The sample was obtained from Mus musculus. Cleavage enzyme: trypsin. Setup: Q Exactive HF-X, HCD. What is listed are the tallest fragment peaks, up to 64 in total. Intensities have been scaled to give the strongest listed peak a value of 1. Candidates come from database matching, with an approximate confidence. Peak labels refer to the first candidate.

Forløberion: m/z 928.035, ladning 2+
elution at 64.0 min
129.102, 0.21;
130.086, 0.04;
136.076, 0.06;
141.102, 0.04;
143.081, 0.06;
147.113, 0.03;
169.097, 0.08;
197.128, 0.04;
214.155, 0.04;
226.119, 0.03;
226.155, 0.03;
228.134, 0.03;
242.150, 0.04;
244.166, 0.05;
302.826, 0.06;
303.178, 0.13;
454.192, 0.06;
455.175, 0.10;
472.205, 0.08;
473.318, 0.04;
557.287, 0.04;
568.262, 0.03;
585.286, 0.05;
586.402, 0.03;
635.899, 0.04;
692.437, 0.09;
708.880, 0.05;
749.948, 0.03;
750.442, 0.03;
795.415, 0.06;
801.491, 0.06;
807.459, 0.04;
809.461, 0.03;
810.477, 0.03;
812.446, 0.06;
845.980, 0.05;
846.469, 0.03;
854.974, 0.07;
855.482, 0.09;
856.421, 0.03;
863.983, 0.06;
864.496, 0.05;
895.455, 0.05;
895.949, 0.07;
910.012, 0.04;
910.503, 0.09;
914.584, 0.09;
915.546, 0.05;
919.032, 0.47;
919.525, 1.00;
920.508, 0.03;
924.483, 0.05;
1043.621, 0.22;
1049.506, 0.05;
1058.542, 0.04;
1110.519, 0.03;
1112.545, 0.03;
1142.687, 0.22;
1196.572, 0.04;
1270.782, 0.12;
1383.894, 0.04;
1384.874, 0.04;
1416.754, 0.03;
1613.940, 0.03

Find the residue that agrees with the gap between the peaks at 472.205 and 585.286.
A gap of 113.081 fits leucine or isoleucine (L/I), residue mass 113.084.

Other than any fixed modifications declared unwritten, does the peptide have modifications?
No reportable modification.

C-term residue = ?
That is lysine (K).

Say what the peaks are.
147.113 = y1 +K | 473.318 = y4 +RVA | 586.402 = y5 +L | 801.491 = y7 +SQ | 914.584 = y8 +L | 1043.621 = y9 +E | 1142.687 = y10 +V | 1270.782 = y11 +K | 635.899 = y11++ | 692.437 = y12++ +L | 749.948 = y13++ +D | 1613.940 = y14 +D | 807.459 = y14++ | 242.150 = b2 +QL | 472.205 = b4 +DD | 585.286 = b5 +L | 812.446 = b7 +KV | 854.974 = b15++ | 129.102 = y1-H2O | 130.086 = y1-NH3 | 855.482 = y15-NH3++ | 454.192 = b4-H2O | 455.175 = b4-NH3 | 568.262 = b5-NH3 | 795.415 = b7-NH3 | 845.980 = b15-H2O++ | 846.469 = b15-NH3++ | 214.155 = a2 | 919.032 = precursor-H2O++ | 919.525 = precursor-NH3++

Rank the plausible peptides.
1. QLDDLKVELSQLRVAK: very high, 99%

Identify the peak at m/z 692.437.
m/z 692.437 is identified as y12++, representing the last 12 residues (LKVELSQLRVAK), charge 2+.